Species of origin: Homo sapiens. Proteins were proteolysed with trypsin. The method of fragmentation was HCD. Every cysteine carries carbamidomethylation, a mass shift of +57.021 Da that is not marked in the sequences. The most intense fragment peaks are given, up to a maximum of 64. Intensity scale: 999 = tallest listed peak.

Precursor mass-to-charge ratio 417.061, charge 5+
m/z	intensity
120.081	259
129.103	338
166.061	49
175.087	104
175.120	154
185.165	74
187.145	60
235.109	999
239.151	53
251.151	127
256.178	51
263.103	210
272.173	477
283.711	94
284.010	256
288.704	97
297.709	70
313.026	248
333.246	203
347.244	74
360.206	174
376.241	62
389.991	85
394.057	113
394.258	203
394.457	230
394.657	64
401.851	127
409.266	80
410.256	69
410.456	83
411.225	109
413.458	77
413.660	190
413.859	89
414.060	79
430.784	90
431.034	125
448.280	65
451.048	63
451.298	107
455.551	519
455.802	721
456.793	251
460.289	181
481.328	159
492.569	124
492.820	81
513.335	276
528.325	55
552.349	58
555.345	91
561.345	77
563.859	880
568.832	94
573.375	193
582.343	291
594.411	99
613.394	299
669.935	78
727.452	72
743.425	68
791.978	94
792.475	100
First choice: DFVRPKLVTIIRSGVKPR [confident, 99%]
Molecular formula: C95H165N29O23; Matched intensity: 52%; From protein: Neuronal migration protein doublecortin (DCX, O43602); Protein positions: 175-192; Organism: Homo sapiens
Explained peaks:
120.081	259	immonium F
129.103	338	n/a
166.061	49	n/a
175.087	104	n/a
175.120	154	y1
185.165	74	n/a
187.145	60	n/a
235.109	999	a2
239.151	53	n/a
251.151	127	n/a
256.178	51	VR internal
263.103	210	b2
272.173	477	y2
283.711	94	n/a
284.010	256	n/a
288.704	97	n/a
297.709	70	n/a
313.026	248	n/a
333.246	203	n/a
347.244	74	n/a
360.206	174	n/a
376.241	62	y10³⁺
389.991	85	n/a
394.057	113	y17⁵⁺
394.258	203	y17⁵⁺+i
394.457	230	y17⁵⁺+2i
394.657	64	y17⁵⁺+3i
401.851	127	n/a
409.266	80	y11³⁺
410.256	69	n/a
410.456	83	n/a
411.225	109	n/a
413.458	77	precursor-H2O⁵⁺
413.660	190	precursor-NH3⁵⁺
413.859	89	precursor-NH3⁵⁺+i
414.060	79	precursor-NH3⁵⁺+2i
430.784	90	n/a
431.034	125	n/a
448.280	65	y8-NH3²⁺
451.048	63	n/a
451.298	107	n/a
455.551	519	n/a
455.802	721	n/a
456.793	251	y8²⁺
460.289	181	n/a
481.328	159	y4-H2O
492.569	124	n/a
492.820	81	n/a
513.335	276	y9²⁺
528.325	55	b14³⁺
552.349	58	n/a
555.345	91	y10-NH3²⁺
561.345	77	b15³⁺
563.859	880	y10²⁺
568.832	94	n/a
573.375	193	n/a
582.343	291	n/a
594.411	99	n/a
613.394	299	y11²⁺
669.935	78	y12²⁺
727.452	72	n/a
743.425	68	b6
791.978	94	b14²⁺
792.475	100	b14²⁺+i